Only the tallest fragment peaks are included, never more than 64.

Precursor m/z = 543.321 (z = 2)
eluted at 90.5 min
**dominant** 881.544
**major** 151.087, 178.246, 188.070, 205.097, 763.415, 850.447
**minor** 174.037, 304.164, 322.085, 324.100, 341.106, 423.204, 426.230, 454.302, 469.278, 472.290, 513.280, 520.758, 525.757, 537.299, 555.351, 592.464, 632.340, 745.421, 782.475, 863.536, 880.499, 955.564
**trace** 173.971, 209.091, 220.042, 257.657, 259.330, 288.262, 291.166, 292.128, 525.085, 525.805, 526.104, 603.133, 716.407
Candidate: VAAVLTQVVW [99%]
Formula: C52H84N12O13 | Cleavages seen: 5 of 9 | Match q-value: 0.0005 | Protein: Sigma non-opioid intracellular receptor 1 (SIGMAR1, Q99720) | Order not shown by the fragments: V1-V4, Q7-V8
Peak identities: 205.097 y1 | 304.164 y2 | 454.302 b5 | 513.280 y4-H2O | 555.351 b6 | 632.340 y5 | 745.421 y6 | 782.475 b8 | 863.536 b9-H2O | 881.544 b9

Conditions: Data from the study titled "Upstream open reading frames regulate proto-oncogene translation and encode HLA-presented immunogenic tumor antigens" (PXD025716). The sample originates from Homo sapiens. Enzyme field: none; sample not digested. Tandem mass spectra were obtained by CID.